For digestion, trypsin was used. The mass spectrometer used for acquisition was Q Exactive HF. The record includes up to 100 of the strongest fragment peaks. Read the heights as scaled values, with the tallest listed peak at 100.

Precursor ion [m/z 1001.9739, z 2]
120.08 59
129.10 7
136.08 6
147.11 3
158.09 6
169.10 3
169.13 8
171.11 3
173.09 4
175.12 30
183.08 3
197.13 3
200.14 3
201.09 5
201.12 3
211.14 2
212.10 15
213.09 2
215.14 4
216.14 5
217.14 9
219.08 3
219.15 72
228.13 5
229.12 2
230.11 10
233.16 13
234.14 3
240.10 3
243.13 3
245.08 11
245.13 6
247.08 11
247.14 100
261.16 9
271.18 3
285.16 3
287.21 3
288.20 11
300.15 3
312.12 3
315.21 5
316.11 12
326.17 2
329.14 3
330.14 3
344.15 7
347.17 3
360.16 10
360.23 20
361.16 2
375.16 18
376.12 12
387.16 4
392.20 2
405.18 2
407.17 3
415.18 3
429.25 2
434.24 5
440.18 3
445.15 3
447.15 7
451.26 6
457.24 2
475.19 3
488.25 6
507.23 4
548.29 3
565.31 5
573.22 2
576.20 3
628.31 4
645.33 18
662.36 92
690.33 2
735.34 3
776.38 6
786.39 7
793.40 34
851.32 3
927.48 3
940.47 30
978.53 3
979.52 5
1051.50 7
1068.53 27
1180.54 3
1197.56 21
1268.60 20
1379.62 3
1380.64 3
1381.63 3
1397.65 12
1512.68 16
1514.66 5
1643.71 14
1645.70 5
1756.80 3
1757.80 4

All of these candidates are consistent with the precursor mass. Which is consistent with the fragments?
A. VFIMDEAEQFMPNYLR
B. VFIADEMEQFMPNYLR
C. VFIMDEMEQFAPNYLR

Option A, VFIMDEAEQFMPNYLR.

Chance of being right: 99%
Fragment ions: y1 (175.12), y2 (288.20), y3 (451.26), y4 (565.31), y5 (662.36), y6 (793.40), y7 (940.47), y8 (1068.53), y9 (1197.56), y10 (1268.60), y11 (1397.65), y12 (1512.68), y13 (1643.71), y14 (1756.80), b2 (247.14), b3 (360.23), b6 (735.34), y1-NH3 (158.09), y2-NH3 (271.18), y3-NH3 (434.24), y5-NH3 (645.33), y6-NH3 (776.38), y8-NH3 (1051.50), y9-NH3 (1180.54), y11-H2O^2 (690.33), a2 (219.15), int EA-CO (173.09), int EA-H2O (183.08), int EA (201.09), int PN (212.10), int IM-CO (217.14), int FI-CO (233.16), int DE (245.08), int IM (245.13), int FI (261.16), int DEA (316.11), int AEQ (329.14), int IMD (360.16), int PNY (375.16), int MDE (376.12), int EQF-H2O (387.16), int FIM (392.20), int EQF (405.18), int QFM (407.17), int DEAE (445.15), int MDEA (447.15), int PNYL (488.25), int FIMD (507.23), immonium F (120.08), immonium Y (136.08), y14 iso1 (1757.80)